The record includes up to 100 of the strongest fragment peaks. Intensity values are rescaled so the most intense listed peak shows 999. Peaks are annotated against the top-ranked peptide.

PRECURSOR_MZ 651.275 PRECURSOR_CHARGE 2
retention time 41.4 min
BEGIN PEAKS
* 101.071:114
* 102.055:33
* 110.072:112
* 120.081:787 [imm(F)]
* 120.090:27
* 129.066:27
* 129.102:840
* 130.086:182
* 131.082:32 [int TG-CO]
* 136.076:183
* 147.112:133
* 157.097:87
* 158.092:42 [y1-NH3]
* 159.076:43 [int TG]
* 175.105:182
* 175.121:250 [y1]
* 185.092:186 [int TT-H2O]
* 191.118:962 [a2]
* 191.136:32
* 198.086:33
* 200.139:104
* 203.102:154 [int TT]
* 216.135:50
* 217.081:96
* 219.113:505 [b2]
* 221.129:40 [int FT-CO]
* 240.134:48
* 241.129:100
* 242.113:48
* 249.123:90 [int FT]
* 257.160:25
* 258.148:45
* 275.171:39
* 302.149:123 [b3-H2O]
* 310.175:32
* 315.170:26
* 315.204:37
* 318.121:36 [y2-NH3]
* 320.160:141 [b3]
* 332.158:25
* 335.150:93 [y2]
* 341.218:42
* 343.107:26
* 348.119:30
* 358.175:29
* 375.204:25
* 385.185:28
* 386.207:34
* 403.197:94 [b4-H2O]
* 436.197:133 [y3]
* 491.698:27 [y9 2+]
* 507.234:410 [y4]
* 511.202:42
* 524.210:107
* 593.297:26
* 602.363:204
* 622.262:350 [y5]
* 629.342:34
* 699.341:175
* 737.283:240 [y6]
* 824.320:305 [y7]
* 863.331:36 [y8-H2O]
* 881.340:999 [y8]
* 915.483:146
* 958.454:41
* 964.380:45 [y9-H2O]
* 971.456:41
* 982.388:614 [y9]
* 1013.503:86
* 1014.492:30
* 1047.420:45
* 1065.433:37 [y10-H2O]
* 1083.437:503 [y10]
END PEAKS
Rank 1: AFTTGSDDATC(cam)R
Match confidence: 99%
Other candidates: none in contention
Mods: carbamidomethylation on C11
Elemental formula: C51H80N16O22S
Theoretical neutral mass: 1300.5354 Da
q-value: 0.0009
Protein match: Guanine nucleotide-binding protein G(I)/G(S)/G(T) subunit beta-2 (Gnb2, P62880)
Position in protein: 240-251
Protein's organism: Mus musculus
Cleavage: one end was not made by the enzyme

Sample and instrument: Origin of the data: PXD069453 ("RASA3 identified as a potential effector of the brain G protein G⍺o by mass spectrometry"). The origin of the sample is Mus musculus. The study asks whether activated Gαo directly binds effector proteins in the brain. Gαo complexes were immunopurified from mouse brain lysates pretreated with GDP or GTPγS, with control IgG immunoprecipitations as negative controls, in triplicate, and analysed by LC-MS/MS to find proteins enriched with active Gαo. Sample details: material: whole brain lysate immunoprecipitate; treatment: anti-Gαo IP, GDP; dose: 100 µM nucleotide; extract: gel plug in-gel tryptic digest. Proteins were proteolysed with trypsin. Instrument for these spectra: Q Exactive Plus.